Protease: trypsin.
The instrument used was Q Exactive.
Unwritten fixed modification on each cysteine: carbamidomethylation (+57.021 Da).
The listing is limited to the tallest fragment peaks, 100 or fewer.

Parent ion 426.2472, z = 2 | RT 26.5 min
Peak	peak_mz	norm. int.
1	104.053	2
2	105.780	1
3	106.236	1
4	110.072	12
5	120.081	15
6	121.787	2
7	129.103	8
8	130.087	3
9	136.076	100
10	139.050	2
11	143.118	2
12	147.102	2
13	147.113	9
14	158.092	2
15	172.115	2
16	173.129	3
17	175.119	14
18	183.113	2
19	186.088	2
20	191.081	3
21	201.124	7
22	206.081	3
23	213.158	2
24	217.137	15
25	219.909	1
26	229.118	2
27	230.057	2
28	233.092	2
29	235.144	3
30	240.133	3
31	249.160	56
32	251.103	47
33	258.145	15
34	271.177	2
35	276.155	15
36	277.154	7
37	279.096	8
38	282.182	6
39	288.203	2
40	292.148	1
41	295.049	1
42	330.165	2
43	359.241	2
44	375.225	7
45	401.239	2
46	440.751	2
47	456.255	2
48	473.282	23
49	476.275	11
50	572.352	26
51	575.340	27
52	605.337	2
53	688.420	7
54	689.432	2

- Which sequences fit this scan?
  YIVTVEK
Assignment confidence: confident

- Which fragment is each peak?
  129.103 → y1-H2O
130.087 → y1-NH3
136.076 → Y immonium
147.113 → y1
173.129 → internal VT-CO
183.113 → internal VT-H2O
201.124 → internal VT
213.158 → internal IV
229.118 → internal VE
249.160 → a2
258.145 → y2-H2O
276.155 → y2
277.154 → b2
330.165 → internal TVE
375.225 → y3
476.275 → y4
575.340 → y5
688.420 → y6

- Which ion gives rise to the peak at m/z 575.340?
  The ion y5 gives the peak at m/z 575.340; it corresponds to the last 5 residues (VTVEK), charge 1+.

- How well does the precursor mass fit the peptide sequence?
  A theoretical m/z of 426.2473 puts the error at -0.2 ppm.

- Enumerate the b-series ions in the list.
  b2.